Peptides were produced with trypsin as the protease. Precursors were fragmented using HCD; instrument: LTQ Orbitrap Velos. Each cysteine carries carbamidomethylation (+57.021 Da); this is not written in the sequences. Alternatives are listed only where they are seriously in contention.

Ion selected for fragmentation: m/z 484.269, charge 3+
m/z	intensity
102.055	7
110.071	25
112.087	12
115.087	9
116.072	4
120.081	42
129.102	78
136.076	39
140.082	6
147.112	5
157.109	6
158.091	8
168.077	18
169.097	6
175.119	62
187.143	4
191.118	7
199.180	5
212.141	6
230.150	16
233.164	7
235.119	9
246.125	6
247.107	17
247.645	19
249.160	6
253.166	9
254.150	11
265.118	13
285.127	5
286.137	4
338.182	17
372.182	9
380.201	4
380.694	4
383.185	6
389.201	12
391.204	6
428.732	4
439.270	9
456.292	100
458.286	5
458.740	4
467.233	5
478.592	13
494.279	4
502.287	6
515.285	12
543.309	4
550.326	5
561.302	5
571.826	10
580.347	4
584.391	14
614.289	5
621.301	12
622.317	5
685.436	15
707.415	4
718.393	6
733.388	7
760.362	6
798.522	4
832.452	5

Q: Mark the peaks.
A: imm E 102.055; imm R-NH3 112.087; imm Y 136.076; y1-H2O 157.109; y1-NH3 158.091; y1 175.119; y2 338.182; y6-H2O++ 380.201; y6-NH3++ 380.694; y6++ 389.201; y3 467.233; precursor-NH3+++ 478.592; y8++ 502.287; b4-H2O 543.309; y5 621.301; y6-NH3 760.362

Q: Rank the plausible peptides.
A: RQYLLRPGEYR, probability 99%